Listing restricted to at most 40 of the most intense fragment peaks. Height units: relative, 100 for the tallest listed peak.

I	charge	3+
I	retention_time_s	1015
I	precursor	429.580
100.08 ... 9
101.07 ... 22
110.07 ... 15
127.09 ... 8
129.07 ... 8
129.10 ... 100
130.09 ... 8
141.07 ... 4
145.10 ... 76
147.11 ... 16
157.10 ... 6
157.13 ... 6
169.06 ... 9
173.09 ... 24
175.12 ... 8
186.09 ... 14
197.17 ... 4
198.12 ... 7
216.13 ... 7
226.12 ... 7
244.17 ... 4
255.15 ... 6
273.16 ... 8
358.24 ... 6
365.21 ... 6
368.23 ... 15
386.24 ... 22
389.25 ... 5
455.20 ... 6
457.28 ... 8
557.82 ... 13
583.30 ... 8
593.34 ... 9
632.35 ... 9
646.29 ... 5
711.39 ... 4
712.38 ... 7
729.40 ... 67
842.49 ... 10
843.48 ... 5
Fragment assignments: y1 at 147.11; y3 at 389.25; y5 at 632.35; y6 at 729.40; y6^2 at 365.21; y7 at 842.49; y10^2 at 557.82; y11^2 at 593.34; b2 at 173.09; y1-18 at 129.10; y1-17 at 130.09; y6-17 at 712.38; a2 at 145.10; internal AG-28 at 101.07; internal AG at 129.07; internal SK-18 at 198.12; internal SK at 216.13; internal GSK-18 at 255.15; internal GSK at 273.16; internal GSKL at 386.24; internal PGWNK at 583.30
ID: TAGSKLPGWNKK
How sure: 99%
Runners-up: none
Theoretical neutral mass: 1285.7143 Da
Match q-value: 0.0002
Source protein: Repeat protein (ANACAC_01693, B0MDQ0)
Organism: Anaerostipes caccae

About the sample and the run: Species listed for the study: Anaerostipes caccae and Pseudoramibacter alactolyticus. Sample details: material: cells; time: mid-exponential phase. Proteolysis: trypsin. For these measurements the instrument was Q Exactive and fragmentation was done by HCD.